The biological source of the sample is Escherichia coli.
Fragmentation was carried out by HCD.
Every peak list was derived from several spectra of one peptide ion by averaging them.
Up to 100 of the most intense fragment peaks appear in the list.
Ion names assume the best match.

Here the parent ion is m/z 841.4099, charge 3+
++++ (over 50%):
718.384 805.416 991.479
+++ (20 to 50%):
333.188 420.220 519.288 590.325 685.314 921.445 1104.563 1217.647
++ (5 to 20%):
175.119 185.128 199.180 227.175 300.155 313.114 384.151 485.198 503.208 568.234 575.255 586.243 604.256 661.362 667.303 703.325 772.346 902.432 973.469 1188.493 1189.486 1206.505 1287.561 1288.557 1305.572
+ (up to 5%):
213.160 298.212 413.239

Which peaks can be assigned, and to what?
y_1+ +R 175.119; y_3+ +GT 333.188; y_4+ +S 420.220; y_5+ +V 519.288; y_6+ +A 590.325; y_7+ +A 661.362; y_8+ +G 718.384; y_9+ +S 805.416; y_11+ +AD 991.479; y_12+ +L 1104.563; y_13+ +L 1217.647; b_6+ 503.208; b_7+ +T 604.256; b_8+ +V 703.325; b_14+ 1206.505; b_15+ +V 1305.572; y_10-H2O+ 902.432; y_11-H2O+ 973.469; b_4-H2O+ 313.114; b_5-H2O+ 384.151; b_6-H2O+ 485.198; b_7-H2O+ 586.243; b_8-H2O+ 685.314; b_9-H2O+ 772.346; b_14-H2O+ 1188.493; b_14-NH3+ 1189.486; b_15-H2O+ 1287.561; b_15-NH3+ 1288.557; int LA 185.128; int LL-CO 199.180; int VL 213.160; int LL 227.175; int LLA 298.212; int LAD 300.155; int LLAD 413.239

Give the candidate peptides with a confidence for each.
N[Deamidated]GGTATTVSMGNGGVLLADSGAAVSGTR
How sure: 99%

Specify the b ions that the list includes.
b6, b7, b8, b14 and b15.

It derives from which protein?
Antigen 43 (flu, P39180), residues 372 to 399.